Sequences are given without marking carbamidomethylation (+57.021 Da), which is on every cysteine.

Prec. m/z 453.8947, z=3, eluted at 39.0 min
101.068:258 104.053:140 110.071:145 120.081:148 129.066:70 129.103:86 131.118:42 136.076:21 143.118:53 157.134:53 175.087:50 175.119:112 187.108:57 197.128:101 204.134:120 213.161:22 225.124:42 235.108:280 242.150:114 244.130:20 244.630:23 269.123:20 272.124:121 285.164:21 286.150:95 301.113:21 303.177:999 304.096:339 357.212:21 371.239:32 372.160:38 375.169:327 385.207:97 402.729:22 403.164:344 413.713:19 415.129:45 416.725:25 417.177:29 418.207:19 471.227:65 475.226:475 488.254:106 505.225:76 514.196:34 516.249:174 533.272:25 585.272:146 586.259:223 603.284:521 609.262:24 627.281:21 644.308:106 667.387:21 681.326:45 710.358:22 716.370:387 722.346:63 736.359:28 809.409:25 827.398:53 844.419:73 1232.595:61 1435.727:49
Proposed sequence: MGDVIQLQGDQR [99%]
Modifications: none; Calculated monoisotopic mass: 1358.6612 Da; Precursor error: +0.8 ppm; Bond coverage: 9 of 11; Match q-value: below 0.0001; Protein match: SUI1 domain-containing protein (SMACR_05425, A0A8S8ZEB6); Location: 190-201; Neutral mass: 1358.662 Da
Identified fragments:
101.068 258 unknown
104.053 140 immonium M
110.071 145 unknown
120.081 148 unknown
129.066 70 unknown
129.103 86 unknown
131.118 42 unknown
136.076 21 unknown
143.118 53 unknown
157.134 53 unknown
175.087 50 unknown
175.119 112 y(1)
187.108 57 unknown
197.128 101 unknown
204.134 120 unknown
213.161 22 int. VI
225.124 42 unknown
235.108 280 unknown
242.150 114 int. IQ
244.130 20 unknown
244.630 23 unknown
269.123 20 unknown
272.124 121 int. GDV
285.164 21 y(2)-H2O
286.150 95 y(2)-NH3
301.113 21 int. QGD
303.177 999 y(2)
304.096 339 b(3)
357.212 21 unknown
371.239 32 unknown
372.160 38 unknown
375.169 327 a(4)
385.207 97 int. GDVI
402.729 22 unknown
403.164 344 b(4)
413.713 19 y(7)-H2O²⁺
415.129 45 unknown
416.725 25 unknown
417.177 29 unknown
418.207 19 y(3)
471.227 65 unknown
475.226 475 y(4)
488.254 106 a(5)
505.225 76 unknown
514.196 34 unknown
516.249 174 b(5)
533.272 25 unknown
585.272 146 y(5)-H2O
586.259 223 y(5)-NH3
603.284 521 y(5)
609.262 24 unknown
627.281 21 b(6)-NH3
644.308 106 b(6)
667.387 21 unknown
681.326 45 unknown
710.358 22 unknown
716.370 387 y(6)
722.346 63 unknown
736.359 28 unknown
809.409 25 unknown
827.398 53 y(7)-NH3
844.419 73 y(7)
1232.595 61 unknown
1435.727 49 unknown

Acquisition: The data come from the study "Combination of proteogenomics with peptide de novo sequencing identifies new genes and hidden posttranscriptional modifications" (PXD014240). Origin (species): Sordaria macrospora. The sample: strain: R19027 (wild type); genotype: wild type; genome: PRJNA391581; material: mycelium; time: 7 days; medium: BMM liquid medium; method: trypsin digestion, pH 8. Enzyme: trypsin.